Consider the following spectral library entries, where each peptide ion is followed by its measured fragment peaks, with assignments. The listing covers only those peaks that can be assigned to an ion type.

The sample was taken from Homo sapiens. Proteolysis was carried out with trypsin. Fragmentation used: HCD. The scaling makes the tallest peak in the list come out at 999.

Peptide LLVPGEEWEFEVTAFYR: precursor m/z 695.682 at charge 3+
120.081	349	imm(F)
175.119	113	y1
199.181	370	a2
227.176	999	b2
277.120	90	int. EF
284.126	86	int. PGE
326.245	230	b3
338.183	207	y2
413.167	90	int. PGEE
485.250	405	y3
556.289	476	y4
657.338	674	y5
756.404	394	y6
885.457	75	y7
1032.519	105	y8
Match confidence: 0.99

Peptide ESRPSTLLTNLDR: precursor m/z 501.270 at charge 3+
112.087	13	imm(R-NH3)
158.092	23	y1-NH3
175.119	255	y1
187.144	39	int. TL-CO
197.128	14	int. TL-H2O
199.072	12	b2-H2O
200.139	17	int. NL-CO
215.139	34	int. TL
216.098	54	int. TN
228.134	15	int. NL
273.119	41	y2-NH3
290.146	83	y2
301.151	28	y5-NH3^2+
309.664	29	y5^2+
329.182	14	int. LTN
345.191	18	a3
355.171	60	b3-H2O
357.200	45	y6-H2O^2+
366.205	13	y6^2+
373.182	66	b3
377.197	25	b7-H2O^2+
386.204	61	b7^2+
403.230	178	y3
413.745	20	y7-H2O^2+
442.744	17	b8^2+
452.229	15	b4-H2O
484.263	14	b9-H2O^2+
493.267	24	b9^2+
495.267	26	p-H2O^3+
495.599	28	p-NH3^3+
517.273	439	y4
529.276	22	a5
539.258	47	b5-H2O
557.269	42	b5
600.308	43	y5-H2O
601.295	66	y5-NH3
618.320	999	y5
630.320	98	a6
640.305	350	b6-H2O
658.315	445	b6
686.877	14	y12^2+
713.393	165	y6-H2O
714.384	75	y6-NH3
731.404	366	y6
743.404	241	a7
753.388	192	b7-H2O
771.399	688	b7
826.478	25	y7-H2O
844.490	36	y7
856.488	74	a8
866.473	37	b8-H2O
884.483	143	b8
967.520	18	b9-H2O
Match confidence: 0.99

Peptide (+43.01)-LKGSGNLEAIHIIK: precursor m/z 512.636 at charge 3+
129.102	999	a1
130.086	186	y1-NH3
147.112	538	y1
242.186	99	y2-H2O
259.105	61	int. SGN
260.196	275	y2
268.165	131	b2-NH3
285.192	173	b2
316.125	146	int. GSGN
322.187	503	int. AIH
342.213	96	b3
347.734	86	y6^2+
364.232	317	int. IHI
373.280	177	y3
403.249	65	y7-H2O^2+
435.270	340	int. AIHI
451.228	331	int. EAIH
469.240	61	b5-NH3
510.337	444	y4
583.280	404	b6-NH3
600.307	260	b6
623.421	220	y5
626.352	55	y12^2+
694.459	643	y6
696.364	105	b7-NH3
713.391	88	b7
805.490	186	y7-H2O
823.499	513	y7
896.445	60	b9-NH3
936.577	136	y8
Match confidence: 0.99